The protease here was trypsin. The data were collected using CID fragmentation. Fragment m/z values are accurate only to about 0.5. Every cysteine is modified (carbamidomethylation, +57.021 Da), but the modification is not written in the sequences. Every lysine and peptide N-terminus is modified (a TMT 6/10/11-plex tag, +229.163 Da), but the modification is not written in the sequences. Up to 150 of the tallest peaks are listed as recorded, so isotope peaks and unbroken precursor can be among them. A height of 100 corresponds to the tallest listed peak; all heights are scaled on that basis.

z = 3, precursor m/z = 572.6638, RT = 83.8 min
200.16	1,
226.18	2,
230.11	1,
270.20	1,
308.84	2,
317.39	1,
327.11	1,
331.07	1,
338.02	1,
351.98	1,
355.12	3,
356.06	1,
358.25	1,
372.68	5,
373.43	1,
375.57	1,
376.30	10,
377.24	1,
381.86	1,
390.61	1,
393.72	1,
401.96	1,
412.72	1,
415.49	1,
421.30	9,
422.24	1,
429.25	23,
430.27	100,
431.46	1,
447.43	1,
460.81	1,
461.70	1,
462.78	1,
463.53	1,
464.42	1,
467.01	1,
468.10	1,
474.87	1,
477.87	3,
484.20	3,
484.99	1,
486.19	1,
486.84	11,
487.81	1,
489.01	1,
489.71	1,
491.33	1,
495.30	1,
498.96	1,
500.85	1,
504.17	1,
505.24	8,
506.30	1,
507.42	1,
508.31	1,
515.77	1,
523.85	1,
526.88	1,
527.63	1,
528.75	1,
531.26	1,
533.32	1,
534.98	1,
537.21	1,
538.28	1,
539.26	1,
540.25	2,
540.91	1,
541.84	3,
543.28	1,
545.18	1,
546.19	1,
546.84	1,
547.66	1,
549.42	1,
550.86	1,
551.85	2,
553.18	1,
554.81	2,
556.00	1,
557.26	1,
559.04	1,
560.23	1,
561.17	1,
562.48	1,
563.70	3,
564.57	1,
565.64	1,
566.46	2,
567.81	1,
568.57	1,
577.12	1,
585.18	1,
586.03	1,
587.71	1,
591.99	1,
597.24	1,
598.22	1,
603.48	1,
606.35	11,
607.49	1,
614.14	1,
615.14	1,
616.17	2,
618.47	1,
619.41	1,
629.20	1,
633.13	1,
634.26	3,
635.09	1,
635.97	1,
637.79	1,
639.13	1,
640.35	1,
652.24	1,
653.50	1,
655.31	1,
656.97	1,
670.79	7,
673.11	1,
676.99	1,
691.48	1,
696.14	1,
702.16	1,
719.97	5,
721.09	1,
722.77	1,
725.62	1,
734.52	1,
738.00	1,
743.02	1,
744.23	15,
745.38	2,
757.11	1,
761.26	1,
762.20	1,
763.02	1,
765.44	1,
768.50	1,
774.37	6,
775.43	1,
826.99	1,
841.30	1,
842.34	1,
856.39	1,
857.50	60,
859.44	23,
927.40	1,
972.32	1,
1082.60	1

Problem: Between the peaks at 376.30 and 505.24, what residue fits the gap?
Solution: The step is 128.94; glutamate (E) has residue mass 129.04 and matches it.

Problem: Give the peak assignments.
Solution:
- y1 +K, 376.30
- y2 +E, 505.24
- y3 +E, 634.26
- y5 +PQ, 859.44
- y5²⁺, 430.27
- y6²⁺ +L, 486.84
- b5, 744.23
- b5²⁺, 372.68
- b6 +L, 857.50
- b6²⁺, 429.25
- b9²⁺ +PQE, 606.35
- b10²⁺ +E, 670.79
- y5-H2O²⁺, 421.30
- y1 isotope, 377.24
- y2 isotope, 506.30
- y3 isotope, 635.09

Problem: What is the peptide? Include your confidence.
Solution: AIMAQLPQEEK (very strong)

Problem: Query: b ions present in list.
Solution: b5, b6, b9 and b10.